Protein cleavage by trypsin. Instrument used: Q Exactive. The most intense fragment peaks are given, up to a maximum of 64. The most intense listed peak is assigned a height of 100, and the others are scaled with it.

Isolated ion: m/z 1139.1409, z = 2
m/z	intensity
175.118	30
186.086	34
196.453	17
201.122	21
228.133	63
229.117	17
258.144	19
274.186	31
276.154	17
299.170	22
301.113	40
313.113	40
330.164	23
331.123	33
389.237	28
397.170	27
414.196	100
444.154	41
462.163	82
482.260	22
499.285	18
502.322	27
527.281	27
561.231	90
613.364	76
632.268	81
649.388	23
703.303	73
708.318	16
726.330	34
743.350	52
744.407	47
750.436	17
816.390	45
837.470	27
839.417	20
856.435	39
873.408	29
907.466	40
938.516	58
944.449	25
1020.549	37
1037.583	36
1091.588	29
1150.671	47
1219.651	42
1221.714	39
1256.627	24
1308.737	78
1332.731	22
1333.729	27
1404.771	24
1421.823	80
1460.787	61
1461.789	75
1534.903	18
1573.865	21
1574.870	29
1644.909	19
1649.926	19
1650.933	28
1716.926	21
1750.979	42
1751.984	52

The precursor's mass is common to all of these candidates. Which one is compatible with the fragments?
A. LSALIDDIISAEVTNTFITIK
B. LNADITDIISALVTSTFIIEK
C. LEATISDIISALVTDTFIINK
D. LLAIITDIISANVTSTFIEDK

Best fit: B

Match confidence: 90%
Peak labels: 186.086 = internal-NA, 201.122 = internal-IS, 228.133 = b2, 229.117 = internal-DI, 258.144 = y2-18, 276.154 = y2, 299.170 = b3, 301.113 = internal-NAD, 330.164 = internal-DIT, 389.237 = y3, 397.170 = b4-17, 414.196 = b4, 499.285 = a5, 502.322 = y4, 527.281 = b5, 649.388 = y5, 726.330 = b7-17, 743.350 = b7, 750.436 = y6, 837.470 = y7, 839.417 = b8-17, 856.435 = b8, 938.516 = y8, 1020.549 = y9-17, 1037.583 = y9, 1150.671 = y10, 1221.714 = y11, 1308.737 = y12, 1421.823 = y13, 1534.903 = y14, 1649.926 = y15, 1650.933 = y15 iso1, 1750.979 = y16, 1751.984 = y16 iso1